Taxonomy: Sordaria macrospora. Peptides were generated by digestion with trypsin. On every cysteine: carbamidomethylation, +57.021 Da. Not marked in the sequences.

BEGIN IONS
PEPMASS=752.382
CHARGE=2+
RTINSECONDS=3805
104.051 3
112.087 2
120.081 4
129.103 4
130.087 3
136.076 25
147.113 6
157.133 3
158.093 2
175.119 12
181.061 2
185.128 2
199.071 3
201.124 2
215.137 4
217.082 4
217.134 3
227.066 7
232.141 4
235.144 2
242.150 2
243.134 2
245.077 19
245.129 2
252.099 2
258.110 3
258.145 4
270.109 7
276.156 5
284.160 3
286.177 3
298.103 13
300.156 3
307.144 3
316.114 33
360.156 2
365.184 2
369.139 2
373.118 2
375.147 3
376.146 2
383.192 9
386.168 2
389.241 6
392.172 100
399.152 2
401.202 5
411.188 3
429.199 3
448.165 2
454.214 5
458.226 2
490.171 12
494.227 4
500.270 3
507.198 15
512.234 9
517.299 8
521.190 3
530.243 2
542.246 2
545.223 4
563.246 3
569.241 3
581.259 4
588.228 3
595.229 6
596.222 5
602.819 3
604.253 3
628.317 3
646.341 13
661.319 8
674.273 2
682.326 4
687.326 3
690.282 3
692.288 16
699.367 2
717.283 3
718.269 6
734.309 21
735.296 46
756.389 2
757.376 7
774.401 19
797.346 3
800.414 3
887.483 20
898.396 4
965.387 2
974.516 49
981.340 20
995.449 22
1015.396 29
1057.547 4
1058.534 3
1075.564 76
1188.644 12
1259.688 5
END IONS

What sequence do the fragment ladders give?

The 2+ precursor ion, m/z 752.382, has neutral mass 1502.749 Da.

Take water plus a proton (19.018) as the start and read the y series from the C-terminus:
y1 147.113: +128.095 = K
y2 276.156: +129.043 = E
y3 389.241: +113.085 = L/I
y4 517.299: +128.058 = Q
y5 646.341: +129.042 = E
y6 774.401: +128.060 = Q
y7 887.483: +113.082 = L/I
y8 974.516: +87.033 = S
y9 1075.564: +101.048 = T
y10 1188.644: +113.080 = L/I
y11 1259.688: +71.044 = A
MH+ minus the last y ion: 244.07 = a gap consistent with D + E, or M(+15.99) + P

The b ions, taken from the N-terminus, build up from a proton (1.007):
b2 245.077: +244.070 = a gap consistent with D + E, or M(+15.99) + P
b3 316.114: +71.037 = A
b4 429.199: +113.085 = L/I
b5 530.243: +101.044 = T

These steps get as far as (244.070 Da)ALTSLQEQLEK, leaving the gaps open. I and L are not distinguished.

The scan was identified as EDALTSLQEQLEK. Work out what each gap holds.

244.070 Da is ED, whose residues add up to 244.070.
Peptide mass: 1502.746 Da (calculated).

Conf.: 0.99
Interpreted peaks:
  147.11 y1
  276.16 y2
  389.24 y3
  517.30 y4
  646.34 y5
  774.40 y6
  887.48 y7
  974.52 y8
  1075.56 y9
  1188.64 y10
  1259.69 y11
  245.08 b2
  316.11 b3
  429.20 b4
  530.24 b5
  129.10 y1-H2O
  130.09 y1-NH3
  258.15 y2-H2O
  500.27 y4-NH3
  756.39 y6-H2O
  757.38 y6-NH3
  1057.55 y9-H2O
  1058.53 y9-NH3
  227.07 b2-H2O
  298.10 b3-H2O
  411.19 b4-H2O
  512.23 b5-H2O
  217.08 a2
  401.20 a4
  286.18 int(ALT)
  300.16 int(DAL)
  386.17 int(QEQ)
  458.23 int(SLQE)